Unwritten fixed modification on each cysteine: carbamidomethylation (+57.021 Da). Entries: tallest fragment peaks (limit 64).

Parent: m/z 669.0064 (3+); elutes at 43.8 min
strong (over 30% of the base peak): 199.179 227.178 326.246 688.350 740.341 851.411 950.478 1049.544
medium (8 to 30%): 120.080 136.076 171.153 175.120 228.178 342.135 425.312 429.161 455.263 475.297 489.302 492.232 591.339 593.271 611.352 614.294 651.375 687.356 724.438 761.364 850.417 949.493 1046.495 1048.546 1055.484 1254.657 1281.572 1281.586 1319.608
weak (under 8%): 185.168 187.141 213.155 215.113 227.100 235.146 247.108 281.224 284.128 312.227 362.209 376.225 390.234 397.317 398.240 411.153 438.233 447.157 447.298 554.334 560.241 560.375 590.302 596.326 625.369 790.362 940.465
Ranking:
#1 VVAQGVGIPEDSIFTMADR | 0.99
Mods: none
Calculated mass: 2003.9986 Da
Precursor mass error: -0.6 ppm
Explained intensity: 18%
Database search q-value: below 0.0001
From protein: Protein AMBP (AMBP, P02760)
Neutral mass: 2003.997 Da
Order not shown by the fragments: V1-Q4, P9-E10, S12-I13, M16-D18
Fragment ions: y1 (175.120) | y4 (492.232) | y5 (593.271) | y6 (740.341) | y8 (940.465) | y9 (1055.484) | y11 (1281.572) | b4 (398.240) | b5 (455.263) | b6 (554.334) | b7 (611.352) | b8 (724.438) | b5-NH3 (438.233) | b11-NH3 (1048.546) | imm F (120.080)

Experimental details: The study's record names Homo sapiens and Trypanosoma cruzi cruzi. Proteolytic enzyme: trypsin. Acquired on TripleTOF 6600.